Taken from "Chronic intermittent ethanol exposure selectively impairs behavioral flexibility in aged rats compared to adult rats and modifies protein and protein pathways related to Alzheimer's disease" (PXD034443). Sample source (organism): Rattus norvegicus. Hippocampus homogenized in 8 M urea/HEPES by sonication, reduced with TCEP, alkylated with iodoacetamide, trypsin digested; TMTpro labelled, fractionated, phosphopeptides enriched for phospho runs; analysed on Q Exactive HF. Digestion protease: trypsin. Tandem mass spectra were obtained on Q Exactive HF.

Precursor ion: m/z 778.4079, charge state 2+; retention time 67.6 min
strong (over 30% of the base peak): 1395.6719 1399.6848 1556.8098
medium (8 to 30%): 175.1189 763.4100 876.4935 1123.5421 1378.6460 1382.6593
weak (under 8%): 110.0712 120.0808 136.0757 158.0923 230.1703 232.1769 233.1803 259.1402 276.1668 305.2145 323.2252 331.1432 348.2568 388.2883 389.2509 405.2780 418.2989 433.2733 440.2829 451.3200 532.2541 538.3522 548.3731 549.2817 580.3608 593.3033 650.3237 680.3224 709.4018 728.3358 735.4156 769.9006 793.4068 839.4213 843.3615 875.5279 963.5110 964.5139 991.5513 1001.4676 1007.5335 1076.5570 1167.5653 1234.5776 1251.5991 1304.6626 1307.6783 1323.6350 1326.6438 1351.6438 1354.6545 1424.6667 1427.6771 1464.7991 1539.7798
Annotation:
y1 175.1189
y2 276.1668
y3 389.2509
y4 549.2817
y5 680.3224
y6 793.4068
y8 963.5110
y9 1123.5421
b1 433.2733
b2 593.3033
b3 650.3237
b4 763.4100
b5 876.4935
b6 1007.5335
b7 1167.5653
y1-NH3 158.0923
y2-NH3 259.1402
y4-NH3 532.2541
a1 405.2780
a4 735.4156
parent-NH3++ 769.9006
intact tag 305.2145
Top hit: [+304.2071]-QC[+57.0215]GLLMC[+57.0215]ITR, probability 99%
Modified residues: a TMTpro tag on the N-terminus, carbamidomethylation on C2 and carbamidomethylation on C7 | Calculated monoisotopic mass: 1554.8005 Da | Precursor error: +0.5 ppm | Cleavages seen: 9 of 9 | From protein: Neural cell adhesion molecule 2 (Ncam2, Q6RKB3) | Protein's organism: Rattus norvegicus | Measured neutral mass: 1554.801 Da | Stretches of unproven order: none